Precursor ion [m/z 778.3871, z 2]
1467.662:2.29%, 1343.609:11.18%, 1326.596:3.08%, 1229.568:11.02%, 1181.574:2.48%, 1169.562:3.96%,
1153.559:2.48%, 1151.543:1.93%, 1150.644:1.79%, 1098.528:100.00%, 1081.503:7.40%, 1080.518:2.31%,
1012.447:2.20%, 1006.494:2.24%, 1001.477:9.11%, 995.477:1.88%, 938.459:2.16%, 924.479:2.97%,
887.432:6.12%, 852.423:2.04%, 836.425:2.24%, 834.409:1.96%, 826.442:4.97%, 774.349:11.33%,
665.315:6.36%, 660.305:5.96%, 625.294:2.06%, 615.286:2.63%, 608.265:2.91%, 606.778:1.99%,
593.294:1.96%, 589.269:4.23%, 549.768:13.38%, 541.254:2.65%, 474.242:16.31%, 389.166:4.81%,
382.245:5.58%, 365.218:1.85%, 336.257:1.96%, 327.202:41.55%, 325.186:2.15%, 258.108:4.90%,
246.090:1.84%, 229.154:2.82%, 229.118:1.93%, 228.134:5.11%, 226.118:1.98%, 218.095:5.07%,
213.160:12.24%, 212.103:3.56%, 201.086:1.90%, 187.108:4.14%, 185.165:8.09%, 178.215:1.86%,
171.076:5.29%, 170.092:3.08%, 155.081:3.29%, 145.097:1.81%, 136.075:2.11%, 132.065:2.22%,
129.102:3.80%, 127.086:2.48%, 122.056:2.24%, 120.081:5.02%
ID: VLNMPNLNADQRNG (99%)
Mods: none | Calculated monoisotopic mass: 1554.7573 Da | Explained intensity: 72% | Protein: Immunoglobulin G-binding protein A (spa, P38507) | Neutral mass: 1554.760 Da | Order not shown by the fragments: V1-L2, Q11-G14
Fragment ions: 474.242 = y4; 589.269 = y5 +D; 660.305 = y6 +A; 774.349 = y7 +N; 887.432 = y8 +L; 1001.477 = y9 +N; 1098.528 = y10 +P; 549.768 = y10 2+; 1229.568 = y11 +M; 615.286 = y11 2+; 1343.609 = y12 +N; 213.160 = b2 +VL; 327.202 = b3 +N; 1080.518 = y10-H2O; 1081.503 = y10-NH3; 541.254 = y10-NH3 2+; 606.778 = y11-NH3 2+; 1326.596 = y12-NH3; 185.165 = a2; 212.103 = int PN; 218.095 = int NM-CO; 228.134 = int LN; 246.090 = int NM; 325.186 = int PNL; 625.294 = int PNLNAD

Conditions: Sample from Homo sapiens. Experimental condition: extract: HLA-I bound peptides (immunoprecipitation). These peptides were analyzed without prior protease digestion. MS instrument: Orbitrap Fusion Lumos | fragmentation: HCD.